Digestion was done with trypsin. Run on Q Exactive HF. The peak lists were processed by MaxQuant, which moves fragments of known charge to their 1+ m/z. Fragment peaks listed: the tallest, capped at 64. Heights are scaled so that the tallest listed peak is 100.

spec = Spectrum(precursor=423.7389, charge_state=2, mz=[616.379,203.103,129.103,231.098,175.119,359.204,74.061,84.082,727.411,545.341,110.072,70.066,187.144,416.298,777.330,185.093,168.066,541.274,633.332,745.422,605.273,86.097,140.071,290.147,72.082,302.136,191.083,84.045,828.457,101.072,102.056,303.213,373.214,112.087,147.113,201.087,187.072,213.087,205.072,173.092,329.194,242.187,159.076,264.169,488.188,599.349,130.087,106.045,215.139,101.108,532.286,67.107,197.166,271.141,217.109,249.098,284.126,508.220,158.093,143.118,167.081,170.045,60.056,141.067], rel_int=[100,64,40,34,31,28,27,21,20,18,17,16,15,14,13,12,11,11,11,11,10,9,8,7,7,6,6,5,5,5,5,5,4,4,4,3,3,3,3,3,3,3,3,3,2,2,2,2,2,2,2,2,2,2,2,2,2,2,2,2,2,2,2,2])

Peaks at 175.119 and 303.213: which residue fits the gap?
For a gap of 128.094, the match is lysine (K), with residue mass 128.095.

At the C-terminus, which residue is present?
Arginine [R].

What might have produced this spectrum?
TEAELKR
Confidence: confident, 99%

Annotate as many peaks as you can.
74.061 (a1) | 84.045 (immonium E-18) | 84.082 (immonium K-17) | 86.097 (immonium L/I) | 101.108 (immonium K) | 102.056 (immonium E) | 112.087 (immonium R-17) | 158.093 (y1-17) | 173.092 (int(EA-28)) | 175.119 (y1) | 201.087 (int(EA)) | 203.103 (a2) | 213.087 (b2-18) | 231.098 (b2) | 242.187 (int(LK)) | 264.169 (y4-18(2+)) | 284.126 (b3-18) | 302.136 (b3) | 303.213 (y2) | 373.214 (y6(2+)) | 416.298 (y3) | 545.341 (y4) | 599.349 (y5-17) | 616.379 (y5) | 727.411 (y6-18) | 745.422 (y6)

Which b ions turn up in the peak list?
b2 and b3.

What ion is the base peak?
Ion: y5. m/z: 616.379. Corresponds to the last 5 residues (AELKR), charge 1+.

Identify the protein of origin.
Transaldolase (tal2, A0ABY3ZE15), residues 360 to 366.